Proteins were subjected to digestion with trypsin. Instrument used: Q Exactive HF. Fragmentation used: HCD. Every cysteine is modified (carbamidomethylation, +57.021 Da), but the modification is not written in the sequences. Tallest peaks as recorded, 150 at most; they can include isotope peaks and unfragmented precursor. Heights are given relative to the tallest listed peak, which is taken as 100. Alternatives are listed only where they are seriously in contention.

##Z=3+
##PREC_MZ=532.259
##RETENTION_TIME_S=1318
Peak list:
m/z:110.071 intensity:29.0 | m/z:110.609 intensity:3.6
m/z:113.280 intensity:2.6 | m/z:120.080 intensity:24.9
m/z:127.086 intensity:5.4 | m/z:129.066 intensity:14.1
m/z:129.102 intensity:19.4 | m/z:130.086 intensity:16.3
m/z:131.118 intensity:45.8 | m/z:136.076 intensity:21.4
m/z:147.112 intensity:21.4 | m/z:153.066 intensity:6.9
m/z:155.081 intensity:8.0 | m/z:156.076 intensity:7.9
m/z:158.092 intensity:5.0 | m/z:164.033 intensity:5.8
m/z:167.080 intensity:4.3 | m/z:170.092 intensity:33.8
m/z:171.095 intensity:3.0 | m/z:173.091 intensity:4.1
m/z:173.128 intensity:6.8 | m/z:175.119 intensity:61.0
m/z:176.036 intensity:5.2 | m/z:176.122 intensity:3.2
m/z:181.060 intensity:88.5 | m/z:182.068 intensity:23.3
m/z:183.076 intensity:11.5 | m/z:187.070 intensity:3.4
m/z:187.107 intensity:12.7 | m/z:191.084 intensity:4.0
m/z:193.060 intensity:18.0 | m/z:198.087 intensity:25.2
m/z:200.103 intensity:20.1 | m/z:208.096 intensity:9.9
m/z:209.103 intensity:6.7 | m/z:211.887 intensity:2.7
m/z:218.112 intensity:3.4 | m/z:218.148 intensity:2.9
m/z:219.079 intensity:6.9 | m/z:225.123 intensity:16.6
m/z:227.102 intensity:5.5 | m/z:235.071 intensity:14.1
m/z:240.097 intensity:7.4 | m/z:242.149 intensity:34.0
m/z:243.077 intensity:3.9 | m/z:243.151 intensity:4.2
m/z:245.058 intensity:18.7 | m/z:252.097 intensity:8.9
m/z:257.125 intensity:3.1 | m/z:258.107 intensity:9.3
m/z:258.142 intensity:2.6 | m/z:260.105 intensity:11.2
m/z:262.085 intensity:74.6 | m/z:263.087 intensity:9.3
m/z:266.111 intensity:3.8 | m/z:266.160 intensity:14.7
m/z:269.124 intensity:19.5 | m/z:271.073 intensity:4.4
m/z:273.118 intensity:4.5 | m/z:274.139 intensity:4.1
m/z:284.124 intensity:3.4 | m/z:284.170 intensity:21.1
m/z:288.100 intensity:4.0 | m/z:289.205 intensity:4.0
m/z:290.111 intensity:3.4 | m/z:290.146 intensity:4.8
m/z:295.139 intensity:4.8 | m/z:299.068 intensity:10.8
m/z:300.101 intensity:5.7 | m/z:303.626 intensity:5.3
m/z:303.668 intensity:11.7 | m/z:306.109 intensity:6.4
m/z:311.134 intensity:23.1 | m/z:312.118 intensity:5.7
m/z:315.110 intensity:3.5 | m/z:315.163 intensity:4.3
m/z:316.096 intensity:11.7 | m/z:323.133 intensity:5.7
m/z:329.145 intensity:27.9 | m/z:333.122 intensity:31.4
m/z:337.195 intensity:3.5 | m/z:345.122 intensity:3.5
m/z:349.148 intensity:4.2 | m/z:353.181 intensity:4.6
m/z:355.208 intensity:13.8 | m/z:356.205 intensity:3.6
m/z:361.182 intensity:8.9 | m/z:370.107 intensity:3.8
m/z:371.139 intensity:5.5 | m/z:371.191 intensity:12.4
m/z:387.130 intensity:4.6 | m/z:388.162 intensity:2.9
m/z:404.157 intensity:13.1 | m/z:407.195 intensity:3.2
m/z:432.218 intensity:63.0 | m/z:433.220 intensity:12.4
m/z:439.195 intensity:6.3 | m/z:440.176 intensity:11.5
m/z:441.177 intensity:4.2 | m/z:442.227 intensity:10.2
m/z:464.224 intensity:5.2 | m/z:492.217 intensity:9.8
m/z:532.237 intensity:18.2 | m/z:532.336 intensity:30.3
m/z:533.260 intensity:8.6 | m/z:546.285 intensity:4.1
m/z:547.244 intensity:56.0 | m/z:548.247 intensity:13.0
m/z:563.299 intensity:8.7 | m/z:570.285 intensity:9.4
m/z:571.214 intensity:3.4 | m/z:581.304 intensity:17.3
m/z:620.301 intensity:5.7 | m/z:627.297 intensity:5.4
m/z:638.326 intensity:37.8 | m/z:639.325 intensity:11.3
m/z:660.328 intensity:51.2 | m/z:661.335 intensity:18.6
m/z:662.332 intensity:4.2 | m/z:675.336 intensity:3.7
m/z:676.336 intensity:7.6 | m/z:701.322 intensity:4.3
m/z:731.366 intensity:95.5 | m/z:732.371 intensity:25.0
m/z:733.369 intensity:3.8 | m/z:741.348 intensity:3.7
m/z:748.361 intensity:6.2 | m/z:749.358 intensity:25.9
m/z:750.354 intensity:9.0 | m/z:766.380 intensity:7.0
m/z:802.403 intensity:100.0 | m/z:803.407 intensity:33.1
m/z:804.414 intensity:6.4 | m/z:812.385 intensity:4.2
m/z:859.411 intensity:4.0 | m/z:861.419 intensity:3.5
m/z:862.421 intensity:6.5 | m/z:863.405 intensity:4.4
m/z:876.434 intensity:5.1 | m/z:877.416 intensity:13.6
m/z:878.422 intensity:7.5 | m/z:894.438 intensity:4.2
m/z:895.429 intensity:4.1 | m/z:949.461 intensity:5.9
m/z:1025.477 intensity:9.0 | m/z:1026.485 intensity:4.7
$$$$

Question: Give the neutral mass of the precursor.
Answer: The m/z less the proton mass (1.00728), all multiplied by 3, is 1593.755 Da.

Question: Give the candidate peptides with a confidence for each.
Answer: LQEAQMQQGPEAHK, probability 0.99

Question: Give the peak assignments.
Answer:
110.071: imm H
129.102: y1-H2O
130.086: y1-NH3
147.112: y1
225.123: b2-NH3
242.149: b2
243.151: b2 M+1
266.160: y2-H2O
284.170: y2
337.195: y3-H2O
353.181: b3-H2O
355.208: y3
371.191: b3
442.227: b4
570.285: b5
581.304: y5
638.326: y6
639.325: y6 M+1
701.322: b6
741.348: y13^2
748.361: y7-H2O
749.358: y7-NH3
766.380: y7
876.434: y8-H2O
877.416: y8-NH3
878.422: y8-NH3 M+1
894.438: y8
1025.477: y9
1026.485: y9 M+1
Likely co-fragmented peptide: NM[Oxidation]AALDAADR, charge 2, m/z 532.24; its peaks: y1 175.119, b2 262.085, y2 290.146, b3 333.122, y3 361.182, b4 404.157, y4 432.218, y5 547.244, y6 660.328, y7 731.366, y8 802.403